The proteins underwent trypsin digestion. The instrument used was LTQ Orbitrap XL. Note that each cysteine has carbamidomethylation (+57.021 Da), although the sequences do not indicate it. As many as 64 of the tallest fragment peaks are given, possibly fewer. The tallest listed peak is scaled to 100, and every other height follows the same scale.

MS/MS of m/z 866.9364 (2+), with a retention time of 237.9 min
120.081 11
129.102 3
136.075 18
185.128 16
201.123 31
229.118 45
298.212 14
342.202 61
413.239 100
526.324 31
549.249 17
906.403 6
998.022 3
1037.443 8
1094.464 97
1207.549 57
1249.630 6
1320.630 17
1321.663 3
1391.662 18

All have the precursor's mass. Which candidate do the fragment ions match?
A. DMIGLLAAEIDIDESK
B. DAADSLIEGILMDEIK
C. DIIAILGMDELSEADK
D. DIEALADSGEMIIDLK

DIIAILGMDELSEADK (C). b and y ions that find a matching peak: 0 for A, 0 for B, 11 for C and 1 for D.

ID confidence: 0.99
Explained peaks:
b4 413.239
y10 1094.464
b3 342.202
y11 1207.549
b2 229.118
a2 201.123
b5 526.324
y13 1391.662
y12 1320.630
y5 549.249
internal-IA 185.128
internal-IIA 298.212
y9 1037.443
y8 906.403
y1-H2O 129.102